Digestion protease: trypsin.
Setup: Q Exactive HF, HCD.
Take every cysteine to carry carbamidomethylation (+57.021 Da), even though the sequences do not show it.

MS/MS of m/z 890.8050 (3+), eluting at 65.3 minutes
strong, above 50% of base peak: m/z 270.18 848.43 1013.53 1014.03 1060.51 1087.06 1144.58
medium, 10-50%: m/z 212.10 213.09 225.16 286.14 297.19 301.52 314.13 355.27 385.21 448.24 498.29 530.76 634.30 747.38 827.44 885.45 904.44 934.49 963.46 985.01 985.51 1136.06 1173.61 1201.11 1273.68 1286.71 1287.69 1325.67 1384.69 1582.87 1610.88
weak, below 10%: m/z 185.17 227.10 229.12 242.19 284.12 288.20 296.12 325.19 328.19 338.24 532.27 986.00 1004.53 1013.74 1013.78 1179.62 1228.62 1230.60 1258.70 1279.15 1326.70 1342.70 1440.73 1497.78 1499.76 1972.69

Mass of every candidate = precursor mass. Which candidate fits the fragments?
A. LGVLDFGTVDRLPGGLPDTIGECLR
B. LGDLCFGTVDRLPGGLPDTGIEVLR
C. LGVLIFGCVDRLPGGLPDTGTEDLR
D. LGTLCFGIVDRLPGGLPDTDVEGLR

Answer: A, LGVLDFGTVDRLPGGLPDTIGECLR. Matched b and y ions per candidate: 22 for A, 4 for B, 9 for C and 5 for D.

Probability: 0.99
Fragment matches: y9 1060.51, b3 270.18, y19(2+) M+1 1014.03, y7 848.43, y20(2+) 1087.06, y21(2+) 1144.58, y19(2+) 1013.53, y5 634.30, y15(2+) 827.44, y13 1384.69, y22(2+) 1201.11, y6 747.38, y8 963.46, y3 448.24, internal PD 213.09, y18(2+) M+1 985.51, internal PDT 314.13, y9(2+) 530.76, internal GVLD 385.21, y17(2+) 934.49, b5 498.29, y21-NH3(2+) 1136.06, b16 1610.88, y18(2+) 985.01, internal PGG 212.10, b12 1286.71, a3 242.19, internal LPGG 325.19, internal VLD 328.19, y11 1230.60, internal LD 229.12, y24(2+) 1279.15, y2 288.20, internal PDT-H2O 296.12, y19-H2O(2+) 1004.53